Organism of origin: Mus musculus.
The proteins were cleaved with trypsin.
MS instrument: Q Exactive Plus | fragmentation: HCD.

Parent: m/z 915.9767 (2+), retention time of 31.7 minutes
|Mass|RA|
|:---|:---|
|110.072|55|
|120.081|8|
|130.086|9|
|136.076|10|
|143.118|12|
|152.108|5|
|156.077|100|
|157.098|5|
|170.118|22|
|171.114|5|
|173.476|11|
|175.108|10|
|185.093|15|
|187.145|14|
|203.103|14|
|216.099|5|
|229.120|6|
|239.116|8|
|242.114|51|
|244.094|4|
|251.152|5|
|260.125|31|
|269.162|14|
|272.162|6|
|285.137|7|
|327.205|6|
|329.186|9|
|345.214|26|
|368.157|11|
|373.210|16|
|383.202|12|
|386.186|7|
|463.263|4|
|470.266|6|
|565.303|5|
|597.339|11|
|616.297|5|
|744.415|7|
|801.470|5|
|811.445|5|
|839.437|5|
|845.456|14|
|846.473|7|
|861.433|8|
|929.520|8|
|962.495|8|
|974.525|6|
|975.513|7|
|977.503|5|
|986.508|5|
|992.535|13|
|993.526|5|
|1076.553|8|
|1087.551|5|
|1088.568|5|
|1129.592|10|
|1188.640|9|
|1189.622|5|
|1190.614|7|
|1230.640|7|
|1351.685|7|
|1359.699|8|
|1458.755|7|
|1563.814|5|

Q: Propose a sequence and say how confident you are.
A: TTGIVETHFTFK(hib)NLH - high

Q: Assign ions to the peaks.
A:
- 156.08: y1
- 269.16: y2
- 383.20: y3
- 597.34: y4
- 744.42: y5
- 845.46: y6
- 992.54: y7
- 1129.59: y8
- 565.30: y8++
- 1230.64: y9
- 1359.70: y10
- 1458.76: y11
- 203.10: b2
- 260.13: b3
- 373.21: b4
- 839.44: b8
- 986.51: b9
- 1087.55: b10
- 251.15: y2-H2O
- 974.53: y7-H2O
- 975.51: y7-NH3
- 185.09: b2-H2O
- 242.11: b3-H2O
- 175.11: a2
- 345.21: a4
- 143.12: int GI-CO
- 171.11: int GI
- 229.12: int VE
- 239.12: int TH
- 272.16: int TGI
- 285.14: int HF
- 329.19: int K(hib)N
- 368.16: int ETH
- 386.19: int THF
- 110.07: Imm-H
- 120.08: Imm-F

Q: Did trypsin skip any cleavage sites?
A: The peptide contains none.

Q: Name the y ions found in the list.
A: y1, y2, y3, y4, y5, y6, y7, y8, y9, y10 and y11.